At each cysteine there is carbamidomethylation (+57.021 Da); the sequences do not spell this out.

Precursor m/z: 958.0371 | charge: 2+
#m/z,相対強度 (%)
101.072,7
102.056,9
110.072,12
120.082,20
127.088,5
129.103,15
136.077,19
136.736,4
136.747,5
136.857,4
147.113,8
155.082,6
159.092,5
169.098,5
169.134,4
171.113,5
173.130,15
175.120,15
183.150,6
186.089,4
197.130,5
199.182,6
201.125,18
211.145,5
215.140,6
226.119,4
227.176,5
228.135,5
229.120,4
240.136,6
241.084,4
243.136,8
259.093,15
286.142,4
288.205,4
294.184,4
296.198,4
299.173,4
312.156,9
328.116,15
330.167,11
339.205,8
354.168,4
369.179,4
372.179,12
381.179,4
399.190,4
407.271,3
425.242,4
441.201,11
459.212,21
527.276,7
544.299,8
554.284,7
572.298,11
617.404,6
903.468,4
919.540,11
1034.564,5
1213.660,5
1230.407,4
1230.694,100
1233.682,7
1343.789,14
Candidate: SLEELLPVDSFGLQVIR (99%)
PTMs: none; Chemical formula: C87H143N21O27; Theoretical neutral mass: 1914.0462 Da; Intensity explained: 69%; Bond coverage: 9 of 16; Source protein: DNA-directed RNA polymerase (RPO41, A0A1D8PCA4); Precursor neutral mass: 1914.060 Da
Matched peaks:
1230.694,y11
459.212,b4
120.082,immonium F
201.125,b2
259.093,int EE
175.120,y1
173.130,a2
1343.789,y12
372.179,int LEE
919.540,y8
330.167,b3
441.201,b4-18
572.298,b5
312.156,b3-18
102.056,immonium E
544.299,a5
243.136,int LE
554.284,b5-18
101.072,immonium Q
199.182,int LL-28
215.140,int LE-28
183.150,int LP-28
228.135,int QV
1034.564,y9
227.176,int LL
1213.660,y11-17
211.145,int LP
197.130,int PV
171.113,int GL
354.168,int LEE-18
399.190,int PVDS
425.242,int LPVD
241.084,int EE-18
169.134,int PV-28
288.205,y2
299.173,int GLQ

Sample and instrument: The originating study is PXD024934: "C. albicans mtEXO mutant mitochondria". The origin of the sample is Candida albicans. The protein sample was treated with trypsin for digestion. Spectra from LTQ Orbitrap Elite, fragmentation method HCD.